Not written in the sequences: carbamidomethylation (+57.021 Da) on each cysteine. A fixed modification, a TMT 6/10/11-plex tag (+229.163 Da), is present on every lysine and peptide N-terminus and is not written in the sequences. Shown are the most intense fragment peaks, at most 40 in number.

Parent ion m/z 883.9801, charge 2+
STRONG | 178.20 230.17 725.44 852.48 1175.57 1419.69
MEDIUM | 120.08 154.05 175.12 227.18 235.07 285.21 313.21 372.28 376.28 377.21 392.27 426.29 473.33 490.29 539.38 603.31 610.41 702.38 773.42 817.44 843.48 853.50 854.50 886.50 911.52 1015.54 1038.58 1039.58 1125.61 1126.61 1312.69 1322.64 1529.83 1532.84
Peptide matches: unknown
Observed mass: 1765.946 Da

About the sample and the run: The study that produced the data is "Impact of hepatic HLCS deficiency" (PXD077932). The sample was obtained from Mus musculus. Experimental condition: run type: fraction series; material: liver; genotype: Hlcs floxed; time: 24 h fasted; tmt mix: eGFP-injected control and iCre-injected Hlcs liver knockout; fraction: 2. Protein cleavage by trypsin. Tandem mass spectra were obtained on Orbitrap Fusion Lumos by means of HCD fragmentation.